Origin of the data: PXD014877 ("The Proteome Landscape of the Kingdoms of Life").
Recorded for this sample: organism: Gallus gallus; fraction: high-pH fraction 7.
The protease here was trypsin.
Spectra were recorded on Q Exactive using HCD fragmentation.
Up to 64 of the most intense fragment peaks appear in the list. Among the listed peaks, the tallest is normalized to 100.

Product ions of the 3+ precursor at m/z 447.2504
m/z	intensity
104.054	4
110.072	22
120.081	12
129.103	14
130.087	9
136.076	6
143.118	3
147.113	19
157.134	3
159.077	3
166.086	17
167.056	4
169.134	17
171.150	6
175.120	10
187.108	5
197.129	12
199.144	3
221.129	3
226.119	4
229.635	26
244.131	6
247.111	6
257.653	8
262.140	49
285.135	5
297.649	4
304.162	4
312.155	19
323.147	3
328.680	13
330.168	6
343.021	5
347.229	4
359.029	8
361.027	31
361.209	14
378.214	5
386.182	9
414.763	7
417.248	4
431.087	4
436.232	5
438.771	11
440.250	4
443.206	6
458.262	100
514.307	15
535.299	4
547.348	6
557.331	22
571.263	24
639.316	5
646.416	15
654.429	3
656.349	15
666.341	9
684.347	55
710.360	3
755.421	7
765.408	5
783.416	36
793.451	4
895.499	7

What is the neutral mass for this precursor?
Take the m/z, subtract 1.00728, multiply what remains by 3, and you get 1338.729 Da.

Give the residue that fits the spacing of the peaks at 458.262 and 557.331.
The residue matching the gap of 99.069 is valine (V), residue mass 99.068.

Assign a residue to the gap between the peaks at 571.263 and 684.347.
The gap equals 113.084 and corresponds to leucine or isoleucine (L/I), which has a residue mass of 113.084.

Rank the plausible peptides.
TFHGAGLVVPVDK
ID confidence: very likely, 95%

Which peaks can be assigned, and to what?
imm(H): 110.072
imm(F): 120.081
y1-H2O: 129.103
y1-NH3: 130.087
y1: 147.113
internal VP-CO: 169.134
internal VV-CO: 171.150
internal VP: 197.129
internal VV: 199.144
a2: 221.129
y4++: 229.635
y2-H2O: 244.131
y2: 262.140
internal FH: 285.135
internal PVD: 312.155
internal HGAG: 323.147
y3: 361.209
b3: 386.182
y4-H2O: 440.250
b4: 443.206
y4: 458.262
y5: 557.331
b6: 571.263
a7: 656.349
b7-H2O: 666.341
b7: 684.347
a8: 755.421
b8-H2O: 765.408
b8: 783.416

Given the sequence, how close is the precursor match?
Calculated m/z 447.2505 implies an error of -0.2 ppm.

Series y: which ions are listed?
y1, y2, y3, y4 and y5.

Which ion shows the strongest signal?
That's y4 at m/z 458.262, in other words the last 4 residues (PVDK), charge 1+.

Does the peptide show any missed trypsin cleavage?
Zero missed sites.